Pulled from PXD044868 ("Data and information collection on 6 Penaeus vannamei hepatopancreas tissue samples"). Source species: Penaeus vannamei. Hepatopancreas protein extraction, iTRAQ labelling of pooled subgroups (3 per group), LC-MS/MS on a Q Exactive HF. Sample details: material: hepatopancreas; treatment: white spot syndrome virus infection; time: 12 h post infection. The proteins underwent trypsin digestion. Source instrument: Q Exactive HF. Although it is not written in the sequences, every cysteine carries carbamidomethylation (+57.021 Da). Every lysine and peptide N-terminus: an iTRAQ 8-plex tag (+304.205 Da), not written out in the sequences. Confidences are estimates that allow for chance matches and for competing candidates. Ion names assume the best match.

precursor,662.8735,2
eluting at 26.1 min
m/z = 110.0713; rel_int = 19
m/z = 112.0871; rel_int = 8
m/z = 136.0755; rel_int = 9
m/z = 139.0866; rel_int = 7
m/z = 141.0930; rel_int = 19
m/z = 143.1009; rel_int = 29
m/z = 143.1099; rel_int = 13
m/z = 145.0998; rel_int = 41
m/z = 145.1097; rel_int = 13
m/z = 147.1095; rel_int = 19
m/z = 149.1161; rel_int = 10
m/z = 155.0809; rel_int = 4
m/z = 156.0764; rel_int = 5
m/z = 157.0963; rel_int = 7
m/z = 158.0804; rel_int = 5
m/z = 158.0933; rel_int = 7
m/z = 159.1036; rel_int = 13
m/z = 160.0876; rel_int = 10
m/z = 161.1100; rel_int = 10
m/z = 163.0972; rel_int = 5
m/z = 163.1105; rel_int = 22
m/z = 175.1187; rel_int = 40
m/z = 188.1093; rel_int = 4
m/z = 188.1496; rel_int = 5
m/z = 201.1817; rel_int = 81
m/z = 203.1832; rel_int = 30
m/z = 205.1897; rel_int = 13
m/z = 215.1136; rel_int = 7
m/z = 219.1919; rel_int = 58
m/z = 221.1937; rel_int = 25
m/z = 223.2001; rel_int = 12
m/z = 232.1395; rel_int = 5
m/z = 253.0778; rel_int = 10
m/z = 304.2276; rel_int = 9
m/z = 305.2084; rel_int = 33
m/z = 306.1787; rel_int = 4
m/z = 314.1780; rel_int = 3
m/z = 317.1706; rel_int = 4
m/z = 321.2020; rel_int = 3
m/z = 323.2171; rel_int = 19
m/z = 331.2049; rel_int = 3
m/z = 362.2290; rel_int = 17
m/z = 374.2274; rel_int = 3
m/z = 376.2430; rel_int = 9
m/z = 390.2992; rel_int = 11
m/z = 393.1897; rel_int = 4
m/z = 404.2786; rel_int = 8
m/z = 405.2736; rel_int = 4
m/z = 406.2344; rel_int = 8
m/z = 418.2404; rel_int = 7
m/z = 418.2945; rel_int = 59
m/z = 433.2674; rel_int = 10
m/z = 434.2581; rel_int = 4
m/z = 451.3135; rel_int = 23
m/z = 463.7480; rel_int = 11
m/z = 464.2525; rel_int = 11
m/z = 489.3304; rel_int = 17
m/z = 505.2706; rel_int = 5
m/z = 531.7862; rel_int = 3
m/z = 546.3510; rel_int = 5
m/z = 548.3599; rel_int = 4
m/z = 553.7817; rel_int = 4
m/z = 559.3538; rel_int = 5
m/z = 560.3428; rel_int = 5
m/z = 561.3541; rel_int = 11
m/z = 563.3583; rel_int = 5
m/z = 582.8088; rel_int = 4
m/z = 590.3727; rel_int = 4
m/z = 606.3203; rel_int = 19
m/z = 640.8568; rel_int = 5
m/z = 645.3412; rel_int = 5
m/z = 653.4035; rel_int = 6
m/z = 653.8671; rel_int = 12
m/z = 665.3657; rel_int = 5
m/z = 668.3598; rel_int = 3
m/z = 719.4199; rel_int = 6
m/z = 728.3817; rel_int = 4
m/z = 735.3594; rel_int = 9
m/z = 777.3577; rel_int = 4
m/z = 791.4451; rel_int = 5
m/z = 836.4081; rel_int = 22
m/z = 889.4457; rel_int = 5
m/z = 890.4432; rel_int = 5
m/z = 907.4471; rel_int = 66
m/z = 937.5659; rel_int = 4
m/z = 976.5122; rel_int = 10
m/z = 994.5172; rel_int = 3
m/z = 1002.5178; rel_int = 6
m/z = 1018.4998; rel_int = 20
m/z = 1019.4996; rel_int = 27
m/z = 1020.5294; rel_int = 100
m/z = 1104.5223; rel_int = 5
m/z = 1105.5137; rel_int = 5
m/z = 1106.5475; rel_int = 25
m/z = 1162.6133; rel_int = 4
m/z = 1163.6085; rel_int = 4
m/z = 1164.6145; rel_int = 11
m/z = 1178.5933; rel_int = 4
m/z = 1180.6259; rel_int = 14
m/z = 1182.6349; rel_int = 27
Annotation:
  175.1187 y1 +R
  232.1395 y2 +G
  331.2049 y3 +V
  418.2404 y4 +S
  505.2706 y5 +S
  606.3203 y6 +T
  735.3594 y7 +Q(deam)
  836.4081 y8 +T
  907.4471 y9 +A
  418.2945 b1 +L
  489.3304 b2 +A
  590.3727 b3 +T
  719.4199 b4 +Q(deam)
  994.5172 b7 +TSS
  158.0933 y1-NH3
  215.1136 y2-NH3
  314.1780 y3-NH3
  889.4457 y9-H2O
  976.5122 b7-H2O
  390.2992 a1
  653.8671 precursor-H2O^2
  112.0871 imm. R-NH3
  305.2084 intact tag
  890.4432 y9-H2O M+1
What it could be:
- LATQ(deam)TSSVGR 0.99
Theoretical neutral mass: 1323.7301 Da
Precursor mass error: +1.8 ppm
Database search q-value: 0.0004
Order not shown by the fragments: none